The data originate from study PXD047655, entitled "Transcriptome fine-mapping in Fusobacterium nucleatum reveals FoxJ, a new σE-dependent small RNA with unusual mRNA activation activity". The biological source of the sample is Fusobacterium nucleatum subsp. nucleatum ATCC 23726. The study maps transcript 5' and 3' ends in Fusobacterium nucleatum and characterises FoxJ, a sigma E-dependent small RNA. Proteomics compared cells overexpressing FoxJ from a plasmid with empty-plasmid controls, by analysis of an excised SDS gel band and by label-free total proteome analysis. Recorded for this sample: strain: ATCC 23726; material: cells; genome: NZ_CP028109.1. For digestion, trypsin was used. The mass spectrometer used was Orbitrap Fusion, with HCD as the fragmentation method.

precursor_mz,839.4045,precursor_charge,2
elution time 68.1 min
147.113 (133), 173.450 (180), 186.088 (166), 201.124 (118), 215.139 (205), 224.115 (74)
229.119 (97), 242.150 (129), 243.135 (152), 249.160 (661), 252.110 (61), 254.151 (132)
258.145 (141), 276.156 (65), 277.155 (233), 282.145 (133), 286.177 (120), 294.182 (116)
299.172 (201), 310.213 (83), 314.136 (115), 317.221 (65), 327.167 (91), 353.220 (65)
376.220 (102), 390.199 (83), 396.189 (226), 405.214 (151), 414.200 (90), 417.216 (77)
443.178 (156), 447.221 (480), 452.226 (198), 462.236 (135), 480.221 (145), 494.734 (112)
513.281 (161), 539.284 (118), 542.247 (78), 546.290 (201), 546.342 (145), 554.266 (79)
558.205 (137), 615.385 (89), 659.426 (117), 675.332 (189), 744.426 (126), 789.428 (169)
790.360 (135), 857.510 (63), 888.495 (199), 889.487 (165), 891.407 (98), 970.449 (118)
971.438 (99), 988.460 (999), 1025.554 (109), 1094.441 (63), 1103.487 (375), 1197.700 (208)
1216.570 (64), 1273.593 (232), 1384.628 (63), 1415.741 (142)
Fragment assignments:
y9	988.460
a2	249.160
y4	447.221
y10	1103.487
b2	277.155
y12	1273.593
int. LQG	299.172
y5	546.290
y6	675.332
int. QG	186.088
int. PTN(deam)E	443.178
b3	405.214
y2-H2O	258.145
y7	790.360
b4	462.236
y1	147.113
int. LQ	242.150
int. ID-CO	201.124
y9-H2O	970.449
int. DPT	314.136
y9++	494.734
y9-NH3	971.438
y8	891.407
int. ID	229.119
int. QGID	414.200
y3	390.199
int. PTN(deam)EV	542.247
y2	276.156
y11	1216.570
Leading candidate: YLQGIDPTN(deam)EVGNEK
ID confidence: 99%
Monoisotopic mass: 1676.7893 Da | Explained intensity: 57% | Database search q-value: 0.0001